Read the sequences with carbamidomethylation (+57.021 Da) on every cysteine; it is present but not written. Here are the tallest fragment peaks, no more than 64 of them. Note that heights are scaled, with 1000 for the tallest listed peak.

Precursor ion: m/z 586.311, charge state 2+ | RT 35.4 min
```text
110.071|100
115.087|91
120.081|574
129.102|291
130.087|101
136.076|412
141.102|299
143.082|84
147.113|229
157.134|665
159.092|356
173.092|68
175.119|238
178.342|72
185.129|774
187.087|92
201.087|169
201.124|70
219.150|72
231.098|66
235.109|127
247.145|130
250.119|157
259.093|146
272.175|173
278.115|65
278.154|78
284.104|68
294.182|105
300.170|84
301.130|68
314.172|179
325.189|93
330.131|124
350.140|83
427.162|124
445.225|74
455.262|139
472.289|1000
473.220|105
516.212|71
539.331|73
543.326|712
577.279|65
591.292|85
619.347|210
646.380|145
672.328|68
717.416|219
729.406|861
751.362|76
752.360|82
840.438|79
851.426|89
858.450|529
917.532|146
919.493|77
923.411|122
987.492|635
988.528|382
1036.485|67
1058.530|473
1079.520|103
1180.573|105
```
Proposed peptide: IAEEWAPSIR
How sure: 0.99
Modifications: none; Molecular formula: C53H82N14O16; Calculated monoisotopic mass: 1170.6033 Da; Bonds covered: 7 of 9; Measured neutral mass: 1170.607 Da; Order not shown by the fragments: P7-I9
Fragment assignments: 472.289 (y4), 729.406 (y6), 185.129 (b2), 543.326 (y5), 157.134 (a2), 987.492 (y8), 858.450 (y7), 1058.530 (y9), 159.092 (immonium W), 175.119 (y1), 314.172 (b3), 201.087 (int(AE)), 259.093 (int(EE)), 455.262 (y4-NH3), 330.131 (int(AEE)), 840.438 (y7-H2O), 516.212 (int(AEEW)), 201.124 (int(SI)), 173.092 (int(AE-CO)), 231.098 (int(EE-CO))
Looks chimeric with: IWNYTCDGKPEVFK [z=3] - 147.113 (y1), 294.182 (y2), 300.170 (b2), 577.279 (b4), 619.347 (y5), 919.493 (y8), 1079.520 (y9), 1180.573 (y10)

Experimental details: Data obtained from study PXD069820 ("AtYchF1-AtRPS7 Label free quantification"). The specimen is from Arabidopsis thaliana. Label-free proteomics of Arabidopsis seedlings overexpressing AtYchF1 or AtRPS7 in their respective knockdown mutant backgrounds. Lines expressing interaction-deficient mutant forms are included to assess the functional significance of the YchF1–RPS7 interaction, with Columbia wild type as a control. Conditions of this sample: material: whole seedlings; time: 11 days old. The protease used was trypsin. Instrument and fragmentation method: Orbitrap Fusion Lumos, HCD.